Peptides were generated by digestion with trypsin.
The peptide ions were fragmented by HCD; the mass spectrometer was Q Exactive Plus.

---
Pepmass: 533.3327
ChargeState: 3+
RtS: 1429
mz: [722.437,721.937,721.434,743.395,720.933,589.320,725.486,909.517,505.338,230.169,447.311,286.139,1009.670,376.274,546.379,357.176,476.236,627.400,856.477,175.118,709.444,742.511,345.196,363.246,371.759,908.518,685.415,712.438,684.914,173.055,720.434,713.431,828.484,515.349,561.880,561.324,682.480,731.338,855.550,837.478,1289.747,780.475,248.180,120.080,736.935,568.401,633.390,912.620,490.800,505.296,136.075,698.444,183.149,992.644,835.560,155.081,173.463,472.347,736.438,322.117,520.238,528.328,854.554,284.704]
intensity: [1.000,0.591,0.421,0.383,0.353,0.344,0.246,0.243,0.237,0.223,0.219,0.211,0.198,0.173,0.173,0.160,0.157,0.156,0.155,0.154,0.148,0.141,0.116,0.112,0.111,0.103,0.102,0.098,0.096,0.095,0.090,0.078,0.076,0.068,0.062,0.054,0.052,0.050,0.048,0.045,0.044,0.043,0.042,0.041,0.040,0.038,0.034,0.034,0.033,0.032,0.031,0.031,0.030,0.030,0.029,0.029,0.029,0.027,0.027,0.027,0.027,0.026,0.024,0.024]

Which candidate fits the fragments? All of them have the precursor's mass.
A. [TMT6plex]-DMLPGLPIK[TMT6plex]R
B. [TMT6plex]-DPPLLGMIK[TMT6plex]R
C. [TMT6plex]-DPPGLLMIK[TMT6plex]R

A fits best. How many b and y ions match? 14 for A, 4 for B and 4 for C.

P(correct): 99%
What each peak is: {"y1": 175.118, "tag ion": 230.169, "b1": 345.196, "y4-NH3++": 363.246, "y4++": 371.759, "b2": 476.236, "y7++": 505.338, "y2-NH3": 515.349, "a3": 561.324, "y8++": 561.880, "PIK[TMT6plex] internal": 568.401, "b3": 589.320, "y9++": 627.400, "b9++": 712.438, "y4-NH3": 725.486, "y4": 742.511, "b5": 743.395, "a6": 828.484, "PGLPIK[TMT6plex] internal": 835.560, "b6": 856.477, "y6": 912.620, "y7-NH3": 992.644, "y7": 1009.670}